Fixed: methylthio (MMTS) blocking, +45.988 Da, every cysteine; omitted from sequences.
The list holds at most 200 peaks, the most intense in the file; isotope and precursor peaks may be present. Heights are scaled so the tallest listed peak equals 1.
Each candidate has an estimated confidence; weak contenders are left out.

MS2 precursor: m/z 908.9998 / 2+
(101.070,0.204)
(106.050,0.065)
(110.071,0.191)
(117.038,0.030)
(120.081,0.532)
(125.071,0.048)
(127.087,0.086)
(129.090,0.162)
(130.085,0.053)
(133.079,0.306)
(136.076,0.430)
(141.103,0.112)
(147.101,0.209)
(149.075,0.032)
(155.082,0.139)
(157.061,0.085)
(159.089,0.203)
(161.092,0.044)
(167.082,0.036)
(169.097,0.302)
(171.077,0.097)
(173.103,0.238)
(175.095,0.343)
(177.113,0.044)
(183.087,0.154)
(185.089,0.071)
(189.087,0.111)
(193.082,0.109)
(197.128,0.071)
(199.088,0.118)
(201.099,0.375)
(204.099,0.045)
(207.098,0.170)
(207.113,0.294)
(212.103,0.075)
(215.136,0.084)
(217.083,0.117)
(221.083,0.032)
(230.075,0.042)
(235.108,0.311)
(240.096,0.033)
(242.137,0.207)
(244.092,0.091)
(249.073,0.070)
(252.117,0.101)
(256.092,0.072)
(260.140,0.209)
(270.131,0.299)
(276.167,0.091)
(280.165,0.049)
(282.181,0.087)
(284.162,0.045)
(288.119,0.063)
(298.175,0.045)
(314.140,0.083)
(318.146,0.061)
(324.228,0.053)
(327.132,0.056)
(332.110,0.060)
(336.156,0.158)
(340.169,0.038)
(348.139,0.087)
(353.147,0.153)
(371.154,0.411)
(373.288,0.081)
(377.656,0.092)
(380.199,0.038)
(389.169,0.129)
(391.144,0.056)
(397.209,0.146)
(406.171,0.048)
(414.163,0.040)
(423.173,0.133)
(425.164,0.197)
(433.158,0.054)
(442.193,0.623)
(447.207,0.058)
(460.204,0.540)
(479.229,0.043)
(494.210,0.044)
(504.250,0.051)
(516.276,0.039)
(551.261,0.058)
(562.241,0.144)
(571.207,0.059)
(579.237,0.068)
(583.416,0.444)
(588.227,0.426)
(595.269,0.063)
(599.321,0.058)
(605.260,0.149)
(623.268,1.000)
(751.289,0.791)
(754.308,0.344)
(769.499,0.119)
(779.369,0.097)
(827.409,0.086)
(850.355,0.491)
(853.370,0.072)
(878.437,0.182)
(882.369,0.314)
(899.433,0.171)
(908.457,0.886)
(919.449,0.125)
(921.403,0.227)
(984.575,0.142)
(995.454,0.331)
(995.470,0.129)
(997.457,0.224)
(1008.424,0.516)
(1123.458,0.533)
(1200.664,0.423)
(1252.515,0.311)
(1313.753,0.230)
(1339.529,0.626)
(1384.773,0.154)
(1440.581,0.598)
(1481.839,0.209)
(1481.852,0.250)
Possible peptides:
1. SFTPAIDTSQWPILLK	99%
Mods: none; Formula: C86H133N19O24; Calculated monoisotopic mass: 1815.9771 Da; Matched intensity: 16%; Cleavages seen: 9 of 15; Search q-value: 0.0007; Peptide ends: one end was not made by the enzyme
Assignments: 120.081: immonium F, 583.416: y5, 1200.664: y10, 235.108: b2, 207.113: a2, 1313.753: y11, 1481.839: y13, 101.070: immonium Q, 336.156: b3, 1384.773: y12, 984.575: y8, 769.499: y6, 373.288: y3, 318.146: b3-H2O, 599.321: b6-H2O, 130.085: y1-NH3, 504.250: b5

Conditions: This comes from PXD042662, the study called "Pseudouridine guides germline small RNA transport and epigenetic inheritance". Species of origin: Arabidopsis thaliana. The proteins were cleaved with trypsin. Recorded on Orbitrap Exploris 480.